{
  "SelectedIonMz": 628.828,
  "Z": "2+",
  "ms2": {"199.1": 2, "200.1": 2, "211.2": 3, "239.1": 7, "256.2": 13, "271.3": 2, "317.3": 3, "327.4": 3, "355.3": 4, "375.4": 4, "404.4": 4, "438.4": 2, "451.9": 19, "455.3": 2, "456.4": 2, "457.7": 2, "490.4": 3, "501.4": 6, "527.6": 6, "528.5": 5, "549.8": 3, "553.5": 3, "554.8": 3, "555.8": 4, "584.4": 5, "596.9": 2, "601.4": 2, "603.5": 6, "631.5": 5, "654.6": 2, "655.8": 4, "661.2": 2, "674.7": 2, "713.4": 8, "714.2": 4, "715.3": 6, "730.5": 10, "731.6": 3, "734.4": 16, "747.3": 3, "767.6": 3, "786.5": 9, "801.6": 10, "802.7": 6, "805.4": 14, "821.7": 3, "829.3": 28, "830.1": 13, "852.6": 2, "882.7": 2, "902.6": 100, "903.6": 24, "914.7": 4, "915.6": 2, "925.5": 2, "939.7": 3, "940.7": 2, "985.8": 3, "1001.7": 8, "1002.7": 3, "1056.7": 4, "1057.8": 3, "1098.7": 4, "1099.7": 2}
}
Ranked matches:
- [Carbamidomethyl]-TPVPSDIDISR, probability 80%
Explained peaks:
b2 256.2
a3 327.4
b3 355.3
y3 375.4
y8^2+ 451.9
y4 490.4
y9^2+ 501.4
y5 603.5
b7 767.6
y7 805.4
y8 902.6
y8 iso1 903.6
y9 1001.7
y9 iso1 1002.7
y10 1098.7
y10 iso1 1099.7

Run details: Source organism: Homo sapiens. Sample conditions: strain: MDA-MB-231; material: cells; extract: avidin pulldown of biotinylated proteins. The enzyme used for digestion was trypsin. Analysis was carried out on LTQ Orbitrap Velos. Fragments were measured at unit resolution, so match them within 0.5 m/z.